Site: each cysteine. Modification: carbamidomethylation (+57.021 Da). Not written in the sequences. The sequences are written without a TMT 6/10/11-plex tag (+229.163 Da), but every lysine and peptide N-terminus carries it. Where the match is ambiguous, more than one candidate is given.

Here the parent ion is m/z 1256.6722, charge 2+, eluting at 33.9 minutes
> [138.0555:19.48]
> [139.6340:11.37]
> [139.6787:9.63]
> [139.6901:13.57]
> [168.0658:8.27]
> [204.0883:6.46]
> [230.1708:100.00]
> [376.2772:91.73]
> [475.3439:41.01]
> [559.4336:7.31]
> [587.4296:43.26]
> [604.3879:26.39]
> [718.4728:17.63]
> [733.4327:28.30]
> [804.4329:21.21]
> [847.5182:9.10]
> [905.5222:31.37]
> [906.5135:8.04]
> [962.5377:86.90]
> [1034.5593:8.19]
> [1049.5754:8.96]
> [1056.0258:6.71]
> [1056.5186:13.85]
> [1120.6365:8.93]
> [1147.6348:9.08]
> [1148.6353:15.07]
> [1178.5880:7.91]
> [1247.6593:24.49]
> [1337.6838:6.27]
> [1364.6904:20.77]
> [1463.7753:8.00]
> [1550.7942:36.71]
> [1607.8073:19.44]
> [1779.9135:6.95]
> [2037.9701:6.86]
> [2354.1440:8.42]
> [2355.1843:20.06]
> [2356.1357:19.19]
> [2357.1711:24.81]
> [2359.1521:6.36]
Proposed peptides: {"KMEDSVGCLETAEEVK": 0.99}
Modifications: only the fixed ones
Chemical formula: C98[13C]12H185N22[15N]3O36S2
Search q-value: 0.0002
Neutral mass: 2511.330 Da
Order taken from the database: G7-C8, T11-A12
Fragment assignments: cleaved tag (230.1708), y1 (376.2772), y2 (475.3439), a1 (559.4336), b1 (587.4296), y3 (604.3879), b2 (718.4728), y4 (733.4327), b3 (847.5182), y6 (905.5222), b4 (962.5377), y7 (1034.5593), b5 (1049.5754), y8 (1147.6348), b6 (1148.6353), prec-H2O(2+) (1247.6593), y10 (1364.6904), y11 (1463.7753), y12 (1550.7942), b10 (1607.8073), b12 (1779.9135), b14 (2037.9701)

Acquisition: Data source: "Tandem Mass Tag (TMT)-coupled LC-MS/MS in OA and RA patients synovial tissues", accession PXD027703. Sample origin: Homo sapiens. Digest: trypsin. Fragment spectra were generated by HCD and measured on Q Exactive.